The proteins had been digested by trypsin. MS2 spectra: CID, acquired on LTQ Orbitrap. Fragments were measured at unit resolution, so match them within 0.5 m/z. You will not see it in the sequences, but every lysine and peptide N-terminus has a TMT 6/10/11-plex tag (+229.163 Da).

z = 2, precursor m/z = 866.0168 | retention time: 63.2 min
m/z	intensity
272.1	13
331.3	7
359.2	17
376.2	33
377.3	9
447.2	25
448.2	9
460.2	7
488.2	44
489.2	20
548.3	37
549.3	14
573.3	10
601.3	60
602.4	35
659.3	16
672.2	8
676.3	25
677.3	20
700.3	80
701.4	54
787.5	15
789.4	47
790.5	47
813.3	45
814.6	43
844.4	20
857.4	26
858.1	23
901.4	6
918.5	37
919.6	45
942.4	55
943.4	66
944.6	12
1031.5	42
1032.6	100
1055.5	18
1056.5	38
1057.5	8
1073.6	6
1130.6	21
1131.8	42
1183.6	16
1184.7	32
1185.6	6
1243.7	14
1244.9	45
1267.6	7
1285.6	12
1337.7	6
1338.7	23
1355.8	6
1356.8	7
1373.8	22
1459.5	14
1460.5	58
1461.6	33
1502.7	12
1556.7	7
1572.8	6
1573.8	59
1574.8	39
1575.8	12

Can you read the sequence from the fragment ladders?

A precursor at m/z 866.0168 with charge 2+ means a neutral mass of 1730.019 Da.

y series (read from the C-terminus; start 19.018, water plus a proton):
y1 376.2: +357.2 = K(+229.16)
y2 447.2: +71.0 = A
y3 548.3: +101.1 = T
y4 676.3: +128.0 = Q
y5 789.4: +113.1 = L/I
y6 918.5: +129.1 = E
y7 1031.5: +113.0 = L/I
y8 1130.6: +99.1 = V
y9 1243.7: +113.1 = L/I
Difference between MH+ and the last y ion: 487.3 = a gap consistent with E + E, after taking off the terminal +229.16

Start at 1.007 (a proton) and follow the b series from the N-terminus:
b1 359.2: +358.2 = E with the terminal +229.16
b2 488.2: +129.0 = E
b3 601.3: +113.1 = L/I
b4 700.3: +99.0 = V
b5 813.3: +113.0 = L/I
b6 942.4: +129.1 = E
b7 1055.5: +113.1 = L/I
b8 1183.6: +128.1 = Q
The gap from the last b ion to the whole peptide (MH+, less water) is 529.4, which corresponds to a gap (residues unknown)

Matched peptide: EELVLELQTAK. Calculated mass: 1730.023 Da. The mass differences alone cannot distinguish L from I.

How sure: 99%
Peak identities: 376.2 -> y1, 447.2 -> y2, 548.3 -> y3, 676.3 -> y4, 789.4 -> y5, 918.5 -> y6, 1031.5 -> y7, 1130.6 -> y8, 1243.7 -> y9, 359.2 -> b1, 488.2 -> b2, 601.3 -> b3, 700.3 -> b4, 813.3 -> b5, 942.4 -> b6, 1055.5 -> b7, 1183.6 -> b8, 659.3 -> y4-NH3, 901.4 -> y6-NH3, 1267.6 -> b9-NH3, 1337.7 -> b10-H2O, 1338.7 -> b10-NH3, 331.3 -> a1, 460.2 -> a2, 573.3 -> a3, 672.2 -> a4, 377.3 -> y1 iso1, 448.2 -> y2 iso1, 549.3 -> y3 iso1